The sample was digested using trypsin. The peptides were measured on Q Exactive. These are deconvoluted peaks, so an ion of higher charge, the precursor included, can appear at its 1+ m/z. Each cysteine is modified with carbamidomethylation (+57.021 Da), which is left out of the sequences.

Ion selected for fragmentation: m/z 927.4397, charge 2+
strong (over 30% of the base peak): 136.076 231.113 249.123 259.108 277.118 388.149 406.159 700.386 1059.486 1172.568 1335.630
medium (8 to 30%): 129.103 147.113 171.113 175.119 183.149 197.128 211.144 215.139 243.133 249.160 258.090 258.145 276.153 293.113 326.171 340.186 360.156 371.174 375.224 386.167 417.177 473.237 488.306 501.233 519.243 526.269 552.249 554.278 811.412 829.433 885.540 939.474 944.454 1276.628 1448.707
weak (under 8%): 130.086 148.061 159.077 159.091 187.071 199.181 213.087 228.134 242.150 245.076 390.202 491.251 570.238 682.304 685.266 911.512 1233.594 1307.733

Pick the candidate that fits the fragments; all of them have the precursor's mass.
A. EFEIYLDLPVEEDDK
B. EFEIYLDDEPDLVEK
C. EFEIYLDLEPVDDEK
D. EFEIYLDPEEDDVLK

B (EFEIYLDDEPDLVEK).

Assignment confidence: 99%
Labelled peaks:
129.103 y1-H2O
130.086 y1-NH3
136.076 imm(Y)
147.113 y1
213.087 internal PD
215.139 internal EI-CO
243.133 internal EI
245.076 internal DE
249.123 a2
258.145 y2-H2O
259.108 b2-H2O
276.153 y2
277.118 b2
326.171 internal PDL
375.224 y3
388.149 b3-H2O
390.202 internal FEI
406.159 b3
488.306 y4
491.251 a4
501.233 b4-H2O
519.243 b4
554.278 internal PDLVE
682.304 b5
700.386 y6
811.412 y7-H2O
829.433 y7
944.454 y8
1059.486 y9
1172.568 y10
1335.630 y11
1448.707 y12